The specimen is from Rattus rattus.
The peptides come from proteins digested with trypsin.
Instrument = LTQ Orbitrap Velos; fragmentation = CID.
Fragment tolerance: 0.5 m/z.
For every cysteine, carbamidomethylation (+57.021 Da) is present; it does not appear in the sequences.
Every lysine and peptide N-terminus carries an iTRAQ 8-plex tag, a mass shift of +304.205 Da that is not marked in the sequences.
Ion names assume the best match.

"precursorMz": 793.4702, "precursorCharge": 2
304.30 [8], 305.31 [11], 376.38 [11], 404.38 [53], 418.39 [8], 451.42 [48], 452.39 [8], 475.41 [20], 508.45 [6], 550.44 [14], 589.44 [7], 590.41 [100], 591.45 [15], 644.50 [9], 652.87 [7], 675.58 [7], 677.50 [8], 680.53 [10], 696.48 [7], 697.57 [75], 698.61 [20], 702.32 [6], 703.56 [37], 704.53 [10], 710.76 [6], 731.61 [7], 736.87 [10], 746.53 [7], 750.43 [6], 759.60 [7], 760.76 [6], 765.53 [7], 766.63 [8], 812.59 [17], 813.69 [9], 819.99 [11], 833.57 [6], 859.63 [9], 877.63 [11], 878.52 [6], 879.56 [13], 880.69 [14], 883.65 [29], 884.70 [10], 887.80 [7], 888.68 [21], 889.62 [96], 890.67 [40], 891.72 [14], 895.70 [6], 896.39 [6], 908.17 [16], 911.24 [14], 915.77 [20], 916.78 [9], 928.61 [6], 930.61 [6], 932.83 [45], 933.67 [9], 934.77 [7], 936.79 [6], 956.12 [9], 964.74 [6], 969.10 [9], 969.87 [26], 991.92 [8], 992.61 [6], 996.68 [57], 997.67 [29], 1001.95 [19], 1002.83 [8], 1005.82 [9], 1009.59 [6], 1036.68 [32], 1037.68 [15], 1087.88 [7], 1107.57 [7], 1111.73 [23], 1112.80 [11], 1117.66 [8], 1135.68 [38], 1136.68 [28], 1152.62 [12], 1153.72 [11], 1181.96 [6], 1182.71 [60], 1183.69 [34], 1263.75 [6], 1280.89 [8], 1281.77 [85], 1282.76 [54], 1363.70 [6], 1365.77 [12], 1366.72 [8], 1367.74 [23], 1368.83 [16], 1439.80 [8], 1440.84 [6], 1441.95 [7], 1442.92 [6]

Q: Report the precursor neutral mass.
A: (m/z − 1.00728) × 2 = 1584.926 Da.

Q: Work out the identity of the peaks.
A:
451.42  y1
550.44  y2
697.57  y3
812.59  y4
883.65  y5
996.68  y6
1111.73  y7
1182.71  y8
404.38  b1
475.41  b2
590.41  b3
703.56  b4
889.62  b6
1036.68  b7
1135.68  b8
680.53  y3-NH3
1117.66  b8-H2O
376.38  a1
675.58  a4
746.53  a5
452.39  y1 iso1
591.45  b3 iso1
698.61  y3 iso1
704.53  b4 iso1
813.69  y4 iso1
884.70  y5 iso1
890.67  b6 iso1
997.67  y6 iso1
1037.68  b7 iso1
1112.80  y7 iso1
1136.68  b8 iso1
1183.69  y8 iso1

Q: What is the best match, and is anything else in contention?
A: VADLADFVK
How sure: 0.99

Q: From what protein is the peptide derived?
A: Mitochondrial intermediate peptidase (Mipep, Q01992, Rattus norvegicus), residues 116 to 124.

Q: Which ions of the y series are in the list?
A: y1, y2, y3, y4, y5, y6, y7 and y8.

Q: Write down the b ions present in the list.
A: b1, b2, b3, b4, b6, b7 and b8.

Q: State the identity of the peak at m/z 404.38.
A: That peak, m/z 404.38, is b1: the first residue (V), charge 1+.